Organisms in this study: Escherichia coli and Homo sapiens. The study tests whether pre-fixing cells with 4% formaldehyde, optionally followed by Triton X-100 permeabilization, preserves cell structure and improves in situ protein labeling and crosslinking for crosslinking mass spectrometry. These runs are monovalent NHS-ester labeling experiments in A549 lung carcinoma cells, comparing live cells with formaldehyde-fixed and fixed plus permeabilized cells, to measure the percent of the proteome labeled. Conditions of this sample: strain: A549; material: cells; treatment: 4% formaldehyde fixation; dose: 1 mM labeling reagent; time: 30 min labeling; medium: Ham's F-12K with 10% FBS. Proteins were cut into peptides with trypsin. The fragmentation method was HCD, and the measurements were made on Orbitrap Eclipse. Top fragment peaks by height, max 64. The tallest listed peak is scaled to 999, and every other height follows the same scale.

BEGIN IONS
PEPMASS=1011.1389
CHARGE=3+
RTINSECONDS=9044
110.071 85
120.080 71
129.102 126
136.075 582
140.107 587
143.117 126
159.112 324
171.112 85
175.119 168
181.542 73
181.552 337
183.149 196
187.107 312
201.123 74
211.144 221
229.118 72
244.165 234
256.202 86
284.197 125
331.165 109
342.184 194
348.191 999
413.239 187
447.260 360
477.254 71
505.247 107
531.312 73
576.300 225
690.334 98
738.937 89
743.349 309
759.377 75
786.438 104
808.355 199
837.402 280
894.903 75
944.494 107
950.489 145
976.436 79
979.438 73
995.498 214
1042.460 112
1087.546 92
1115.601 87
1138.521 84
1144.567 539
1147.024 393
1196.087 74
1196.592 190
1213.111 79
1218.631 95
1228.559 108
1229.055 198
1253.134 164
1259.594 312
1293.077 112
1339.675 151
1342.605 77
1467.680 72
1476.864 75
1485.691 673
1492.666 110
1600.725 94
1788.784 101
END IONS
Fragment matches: [(175.119, "y1 +R"), (690.334, "y5"), (1087.546, "y8 +HIF"), (1144.567, "y9 +G"), (837.402, "b6"), (950.489, "b7 +I"), (1228.559, "b20(2+)"), (1467.680, "y12-NH3"), (342.184, "internal-PIM"), (505.247, "internal-YPIM"), (110.071, "imm H"), (120.080, "imm F"), (136.075, "imm Y"), (1229.055, "b20(2+) M+1")]
What it could be:
1) YK(+57.02)VEYPIMYSTDPENGHIFNC(+57.02)IQR | 30%
2) other | 70%